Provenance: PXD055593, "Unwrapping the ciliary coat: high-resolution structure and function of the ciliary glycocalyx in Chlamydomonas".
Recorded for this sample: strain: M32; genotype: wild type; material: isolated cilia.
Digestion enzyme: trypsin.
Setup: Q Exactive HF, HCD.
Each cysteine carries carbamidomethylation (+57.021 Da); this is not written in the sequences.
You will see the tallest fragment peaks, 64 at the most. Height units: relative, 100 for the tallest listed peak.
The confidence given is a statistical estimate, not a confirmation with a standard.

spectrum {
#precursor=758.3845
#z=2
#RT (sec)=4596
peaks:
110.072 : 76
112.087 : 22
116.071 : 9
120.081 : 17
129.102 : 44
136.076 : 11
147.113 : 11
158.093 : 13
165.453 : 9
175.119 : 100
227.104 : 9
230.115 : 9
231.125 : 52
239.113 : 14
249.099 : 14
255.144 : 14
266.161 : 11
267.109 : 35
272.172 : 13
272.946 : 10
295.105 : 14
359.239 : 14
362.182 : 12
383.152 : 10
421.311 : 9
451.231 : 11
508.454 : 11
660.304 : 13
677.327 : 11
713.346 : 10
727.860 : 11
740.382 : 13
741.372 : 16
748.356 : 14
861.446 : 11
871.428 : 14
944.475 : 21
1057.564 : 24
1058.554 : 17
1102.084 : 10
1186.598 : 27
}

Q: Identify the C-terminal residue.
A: That is arginine (R).

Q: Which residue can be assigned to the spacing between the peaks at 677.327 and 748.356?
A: They sit 71.029 apart, and that matches alanine (A) (residue mass 71.037).

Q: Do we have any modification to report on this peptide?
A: Yes, the peptide bears oxidation on M5.

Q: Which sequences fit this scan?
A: KHEIM[Oxidation]IAPEFER, probability 0.99

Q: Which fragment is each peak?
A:
175.12,y1
110.07,imm(H)
1057.56,y9-CH4SO
112.09,imm(R-NH3)
120.08,imm(F)
748.36,y6
158.09,y1-NH3
660.30,y5-NH3
861.45,y7
266.16,b2
451.23,y3
677.33,y5